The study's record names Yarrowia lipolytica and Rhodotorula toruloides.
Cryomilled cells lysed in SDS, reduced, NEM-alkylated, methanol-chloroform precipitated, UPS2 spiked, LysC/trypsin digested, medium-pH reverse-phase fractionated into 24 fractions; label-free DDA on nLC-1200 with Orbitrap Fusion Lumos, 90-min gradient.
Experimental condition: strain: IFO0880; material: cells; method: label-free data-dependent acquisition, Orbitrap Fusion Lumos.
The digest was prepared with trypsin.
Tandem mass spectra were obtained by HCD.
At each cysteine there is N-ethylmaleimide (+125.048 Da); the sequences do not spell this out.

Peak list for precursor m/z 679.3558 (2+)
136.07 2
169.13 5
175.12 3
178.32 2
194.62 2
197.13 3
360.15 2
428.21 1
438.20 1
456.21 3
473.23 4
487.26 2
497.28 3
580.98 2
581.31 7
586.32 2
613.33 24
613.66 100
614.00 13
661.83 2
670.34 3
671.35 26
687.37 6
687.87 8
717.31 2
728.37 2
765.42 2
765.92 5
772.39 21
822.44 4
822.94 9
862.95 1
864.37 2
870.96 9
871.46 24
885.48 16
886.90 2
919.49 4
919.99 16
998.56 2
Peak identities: y1 +R (175.12), y4 +PSQ (487.26), y6 +PS (671.35), y7 +T (772.39), y8 +L (885.48), y9 +L (998.56), b4 (360.15), b5 +L (473.23), b6 +L (586.32), b7 +T (687.37), b9 +PS (871.46), b5-NH3 (456.21), precursor-H2O++ (670.34)
Peptide candidates:
  STGNLLTPSPSQR [confident, 99%]
Modified residues: none
Molecular formula: C56H96N18O21
Calculated mass: 1356.6997 Da
Mass error: -2.0 ppm
Cleavages seen: 6 of 12
Cleavage: one end was not made by the enzyme